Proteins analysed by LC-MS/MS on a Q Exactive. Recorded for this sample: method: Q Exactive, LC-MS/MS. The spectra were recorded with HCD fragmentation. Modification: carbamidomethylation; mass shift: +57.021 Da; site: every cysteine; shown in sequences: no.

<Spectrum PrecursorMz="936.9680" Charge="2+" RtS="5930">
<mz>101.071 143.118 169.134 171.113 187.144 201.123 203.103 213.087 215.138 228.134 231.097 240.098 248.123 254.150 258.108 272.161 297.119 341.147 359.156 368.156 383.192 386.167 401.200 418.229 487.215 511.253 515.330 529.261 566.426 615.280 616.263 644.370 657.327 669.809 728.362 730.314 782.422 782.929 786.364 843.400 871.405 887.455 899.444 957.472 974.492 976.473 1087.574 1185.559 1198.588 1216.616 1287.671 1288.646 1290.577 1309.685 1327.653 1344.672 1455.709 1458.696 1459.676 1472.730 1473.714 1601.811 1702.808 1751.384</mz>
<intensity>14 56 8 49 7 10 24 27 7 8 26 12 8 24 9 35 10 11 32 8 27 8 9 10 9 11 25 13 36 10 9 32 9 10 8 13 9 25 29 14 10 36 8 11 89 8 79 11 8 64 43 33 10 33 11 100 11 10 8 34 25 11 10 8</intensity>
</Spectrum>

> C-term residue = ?
Leucine or isoleucine, symbol L/I.

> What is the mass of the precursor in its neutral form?
Using (m/z − 1.00728) × 2, the mass is 1871.921 Da.

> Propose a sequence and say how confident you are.
AVTEQGAELSNEERNLL
P(correct): 99%

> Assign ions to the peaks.
1344.67 is y12, 974.49 is y8, 1087.57 is y9, 1216.62 is y10, 143.12 is a2, 171.11 is b2, 1287.67 is y11, 887.46 is y7, 272.16 is b3, 1472.73 is y13, 359.16 is int(TEQ), 644.37 is y5, 786.36 is b8, 383.19 is b4-H2O, 213.09 is int(TE-H2O), 231.10 is int(TE), 515.33 is y4, 203.10 is int(TE-CO), 254.15 is b3-H2O, 843.40 is y15-NH3++, 101.07 is immonium Q, 529.26 is b5, 240.10 is int(EQ-H2O), 341.15 is int(TEQ-H2O), 1327.65 is y12-NH3, 511.25 is b5-H2O, 1455.71 is y13-NH3, 957.47 is y8-NH3, 201.12 is int(VT), 1702.81 is y15, 657.33 is b7, 401.20 is b4, 258.11 is int(EQ), 728.36 is y13-NH3++, 899.44 is b9, 1198.59 is y10-H2O, 228.13 is int(NL), 386.17 is int(EQGA)

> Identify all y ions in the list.
y4, y5, y7, y8, y9, y10, y11, y12, y13 and y15.

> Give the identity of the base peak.
The ion y12 accounts for m/z 1344.672: the last 12 residues (GAELSNEERNLL), charge 1+.

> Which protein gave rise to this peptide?
14-3-3 protein theta (YWHAQ, P27348), residues 28 to 44.

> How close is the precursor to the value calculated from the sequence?
m/z calculated: 936.9685. Resulting error: -0.6 ppm.